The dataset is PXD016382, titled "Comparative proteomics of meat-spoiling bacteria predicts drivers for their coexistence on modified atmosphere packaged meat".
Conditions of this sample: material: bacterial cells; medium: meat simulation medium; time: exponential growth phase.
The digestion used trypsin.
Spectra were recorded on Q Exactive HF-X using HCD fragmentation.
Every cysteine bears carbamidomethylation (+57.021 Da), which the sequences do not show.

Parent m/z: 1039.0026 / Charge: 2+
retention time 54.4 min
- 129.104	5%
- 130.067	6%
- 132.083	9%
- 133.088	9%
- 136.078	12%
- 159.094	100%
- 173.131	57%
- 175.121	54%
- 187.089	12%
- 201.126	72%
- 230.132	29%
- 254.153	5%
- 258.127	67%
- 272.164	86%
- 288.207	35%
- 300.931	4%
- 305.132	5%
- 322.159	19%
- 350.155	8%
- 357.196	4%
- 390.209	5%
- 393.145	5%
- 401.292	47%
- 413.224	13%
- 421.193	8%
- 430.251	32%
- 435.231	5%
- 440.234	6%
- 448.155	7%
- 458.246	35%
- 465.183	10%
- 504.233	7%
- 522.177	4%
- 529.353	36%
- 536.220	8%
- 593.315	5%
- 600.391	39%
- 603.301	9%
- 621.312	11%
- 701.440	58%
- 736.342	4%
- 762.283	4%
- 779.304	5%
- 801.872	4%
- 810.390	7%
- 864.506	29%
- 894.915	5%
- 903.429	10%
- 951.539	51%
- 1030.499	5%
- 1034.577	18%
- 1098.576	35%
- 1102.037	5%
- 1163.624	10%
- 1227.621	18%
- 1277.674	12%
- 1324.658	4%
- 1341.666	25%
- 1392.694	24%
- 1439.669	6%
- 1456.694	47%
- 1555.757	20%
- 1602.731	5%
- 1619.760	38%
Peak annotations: {"175.121": "y1", "288.207": "y2", "401.292": "y3", "529.353": "y4", "600.391": "y5", "701.440": "y6", "864.506": "y7", "951.539": "y8", "1098.576": "y9", "1227.621": "y10", "1341.666": "y11", "1456.694": "y12", "1619.760": "y13", "810.390": "y13^2", "903.429": "y14^2", "201.126": "b2", "272.164": "b3", "458.246": "b4", "621.312": "b5", "736.342": "b6", "1034.577": "y9-64", "1163.624": "y10-64", "1277.674": "y11-64", "1392.694": "y12-64", "1439.669": "y12-17", "1555.757": "y13-64", "1602.731": "y13-17", "801.872": "y13-17^2", "894.915": "y14-17^2", "254.153": "b3-18", "440.234": "b4-18", "603.301": "b5-18", "173.131": "a2", "430.251": "a4", "593.315": "a5", "230.132": "int. AW-28", "258.127": "int. AW", "322.159": "int. WY-28", "350.155": "int. WY", "357.196": "int. VAW", "393.145": "int. YDN", "421.193": "int. AWY", "465.183": "int. WYD", "536.220": "int. AWYD", "136.078": "Imm-Y", "159.094": "Imm-W"}
Top hit: TVAWYDNEM[+15.9949]SYTAQLIR
Chance of being right: 99%
Alternatives: none in contention
Formula: C92H137N23O30S
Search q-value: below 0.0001
Protein match: Glyceraldehyde-3-phosphate dehydrogenase (gap, A0A2R7ZY66)
Precursor neutral mass: 2075.991 Da